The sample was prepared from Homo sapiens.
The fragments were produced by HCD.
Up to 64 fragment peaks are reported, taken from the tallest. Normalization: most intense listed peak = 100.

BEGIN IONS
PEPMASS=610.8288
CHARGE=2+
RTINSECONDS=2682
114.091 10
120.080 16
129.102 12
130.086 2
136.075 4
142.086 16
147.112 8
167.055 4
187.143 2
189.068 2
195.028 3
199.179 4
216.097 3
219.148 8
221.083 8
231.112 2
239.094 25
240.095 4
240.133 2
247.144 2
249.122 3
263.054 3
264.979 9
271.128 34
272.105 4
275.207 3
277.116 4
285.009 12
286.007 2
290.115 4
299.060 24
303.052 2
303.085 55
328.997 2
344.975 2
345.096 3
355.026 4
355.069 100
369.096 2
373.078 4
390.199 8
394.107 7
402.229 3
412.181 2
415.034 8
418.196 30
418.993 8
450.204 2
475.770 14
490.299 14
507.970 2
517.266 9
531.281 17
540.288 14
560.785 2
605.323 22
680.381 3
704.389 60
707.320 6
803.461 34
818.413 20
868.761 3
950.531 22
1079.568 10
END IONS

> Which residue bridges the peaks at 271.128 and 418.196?
The residue matching the gap of 147.068 is phenylalanine (F), residue mass 147.068.

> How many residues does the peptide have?
It contains 10 residues.

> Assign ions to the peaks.
114.091: a1
120.080: imm(F)
129.102: y1-H2O
130.086: y1-NH3
142.086: b1
147.112: y1
216.097: internal SQ
219.148: internal FV-CO
247.144: internal FV
249.122: internal EF-CO
271.128: b2
275.207: y2
277.116: internal EF
390.199: a3
402.229: y7++
418.196: b3
475.770: y8++
490.299: y4
517.266: b4
531.281: y9-H2O++
540.288: y9++
605.323: y5
704.389: y6
803.461: y7
950.531: y8
1079.568: y9

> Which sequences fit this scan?
- [+42.0106]-VEFVVDSQKK - almost certain

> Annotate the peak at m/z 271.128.
For m/z 271.128, the assignment is b2: the first 2 residues (VE), charge 1+.

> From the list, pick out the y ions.
y1, y2, y4, y5, y6, y7, y8 and y9.

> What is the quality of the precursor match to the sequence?
The calculated m/z comes out at 610.8297, for an error of -1.5 ppm.

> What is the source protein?
Outer kinetochore KNL1 complex subunit ZWINT (ZWINT, O95229), residues 40 to 49.